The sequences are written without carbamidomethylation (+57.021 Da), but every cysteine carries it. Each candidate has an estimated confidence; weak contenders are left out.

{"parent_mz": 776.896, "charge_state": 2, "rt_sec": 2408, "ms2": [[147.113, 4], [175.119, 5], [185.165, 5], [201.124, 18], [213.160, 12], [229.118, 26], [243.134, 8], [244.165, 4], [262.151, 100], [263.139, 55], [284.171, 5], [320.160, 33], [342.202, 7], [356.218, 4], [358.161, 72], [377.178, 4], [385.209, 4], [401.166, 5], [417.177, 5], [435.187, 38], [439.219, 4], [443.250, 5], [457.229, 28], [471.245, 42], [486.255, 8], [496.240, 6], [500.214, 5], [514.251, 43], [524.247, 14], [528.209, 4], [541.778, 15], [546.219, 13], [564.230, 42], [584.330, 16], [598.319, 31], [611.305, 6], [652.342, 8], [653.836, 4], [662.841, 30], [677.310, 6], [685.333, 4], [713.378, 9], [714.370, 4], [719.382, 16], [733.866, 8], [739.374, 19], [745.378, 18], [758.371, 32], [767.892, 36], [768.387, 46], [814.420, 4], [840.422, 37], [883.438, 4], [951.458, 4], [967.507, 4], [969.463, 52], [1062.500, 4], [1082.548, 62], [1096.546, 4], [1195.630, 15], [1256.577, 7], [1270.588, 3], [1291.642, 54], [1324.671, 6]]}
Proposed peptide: DLEILETSKFDSR
Probability correct: 99%
Formula: C67H109N17O25
Monoisotopic mass: 1551.7781 Da
Share of listed intensity explained: 64%
Bonds covered: 12 of 12
Identified fragments:
| m/z | ion |
|---|---|
| 175.119 | y1+ |
| 201.124 | a2+ |
| 229.118 | b2+ |
| 243.134 | int LE |
| 262.151 | y2+ |
| 356.218 | int LEI |
| 358.161 | b3+ |
| 377.178 | y3+ |
| 443.250 | a4+ |
| 471.245 | b4+ |
| 524.247 | y4+ |
| 541.778 | y9++ |
| 584.330 | b5+ |
| 598.319 | y10++ |
| 652.342 | y5+ |
| 653.836 | y11-H2O++ |
| 662.841 | y11++ |
| 713.378 | b6+ |
| 719.382 | y12++ |
| 739.374 | y6+ |
| 767.892 | prec-H2O++ |
| 768.387 | prec-NH3++ |
| 814.420 | b7+ |
| 840.422 | y7+ |
| 883.438 | b8-H2O+ |
| 951.458 | y8-H2O+ |
| 969.463 | y8+ |
| 1082.548 | y9+ |
| 1195.630 | y10+ |
| 1291.642 | b11+ |
| 1324.671 | y11+ |

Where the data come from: Sample conditions: run type: standard. Method used for fragmentation: HCD. Source: synthetic peptides.